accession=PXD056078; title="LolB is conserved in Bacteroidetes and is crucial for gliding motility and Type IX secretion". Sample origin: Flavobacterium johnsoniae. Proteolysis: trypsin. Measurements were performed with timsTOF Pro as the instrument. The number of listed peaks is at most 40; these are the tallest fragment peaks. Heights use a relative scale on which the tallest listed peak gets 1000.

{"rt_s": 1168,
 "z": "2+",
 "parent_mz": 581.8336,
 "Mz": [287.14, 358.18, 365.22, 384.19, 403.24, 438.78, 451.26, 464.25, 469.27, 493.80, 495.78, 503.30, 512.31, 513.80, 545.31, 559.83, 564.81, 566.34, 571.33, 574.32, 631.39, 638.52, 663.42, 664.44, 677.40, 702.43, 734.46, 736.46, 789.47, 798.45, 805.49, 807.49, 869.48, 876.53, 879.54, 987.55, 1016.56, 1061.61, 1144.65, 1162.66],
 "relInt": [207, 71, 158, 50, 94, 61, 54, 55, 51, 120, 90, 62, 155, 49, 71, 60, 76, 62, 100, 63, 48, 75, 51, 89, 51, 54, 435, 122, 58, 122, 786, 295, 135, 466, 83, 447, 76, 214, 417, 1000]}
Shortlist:
1. TGQAAAK[Carbamidomethyl]LAFK, 0.75
2. anything else, 0.25
Measured neutral mass: 1161.653 Da
Fragment matches:
287.14	b3
365.22	y3
663.42	y5
734.46	y6
798.45	b8
805.49	y7
869.48	b9
876.53	y8
1016.56	b10
1061.61	y10
1162.66	p